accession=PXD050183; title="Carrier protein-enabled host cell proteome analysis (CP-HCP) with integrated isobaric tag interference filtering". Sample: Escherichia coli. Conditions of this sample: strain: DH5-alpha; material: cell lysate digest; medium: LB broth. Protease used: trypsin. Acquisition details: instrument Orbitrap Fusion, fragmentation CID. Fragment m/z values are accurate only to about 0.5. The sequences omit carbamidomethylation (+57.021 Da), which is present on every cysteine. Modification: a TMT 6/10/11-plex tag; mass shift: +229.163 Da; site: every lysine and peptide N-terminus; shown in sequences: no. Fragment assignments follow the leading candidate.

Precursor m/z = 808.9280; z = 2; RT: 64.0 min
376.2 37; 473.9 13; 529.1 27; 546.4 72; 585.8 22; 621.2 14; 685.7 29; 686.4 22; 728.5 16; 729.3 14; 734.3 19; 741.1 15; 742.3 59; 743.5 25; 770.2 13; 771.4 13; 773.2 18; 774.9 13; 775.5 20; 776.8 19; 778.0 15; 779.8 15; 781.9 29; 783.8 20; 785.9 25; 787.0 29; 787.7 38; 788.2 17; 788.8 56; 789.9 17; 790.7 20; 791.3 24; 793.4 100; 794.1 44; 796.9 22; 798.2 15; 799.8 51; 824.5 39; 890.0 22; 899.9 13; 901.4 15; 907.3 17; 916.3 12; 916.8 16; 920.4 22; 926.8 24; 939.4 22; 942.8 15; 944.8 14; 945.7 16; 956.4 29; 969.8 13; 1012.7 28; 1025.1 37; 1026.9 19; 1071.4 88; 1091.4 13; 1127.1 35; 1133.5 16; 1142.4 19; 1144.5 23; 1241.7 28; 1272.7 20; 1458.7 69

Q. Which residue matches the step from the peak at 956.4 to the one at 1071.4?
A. The residue matching the gap of 115.0 is aspartate (D), residue mass 115.0.

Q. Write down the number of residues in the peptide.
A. 9 amino acid residues.

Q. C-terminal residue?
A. Residue: lysine (K).

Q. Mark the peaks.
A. 376.2 y1, 546.4 y3, 824.5 y5, 939.4 y6, 1272.7 y8, 793.4 b4, 956.4 b5, 1071.4 b6, 1142.4 b7, 1241.7 b8, 799.8 prec-H2O 2+

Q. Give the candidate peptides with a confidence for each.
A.
- DWFDYDAVK 0.99

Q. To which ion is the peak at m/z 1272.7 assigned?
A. The signal at m/z 1272.7 corresponds to y8, namely the last 8 residues (WFDYDAVK), charge 1+.

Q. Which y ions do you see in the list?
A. y1, y3, y5, y6 and y8.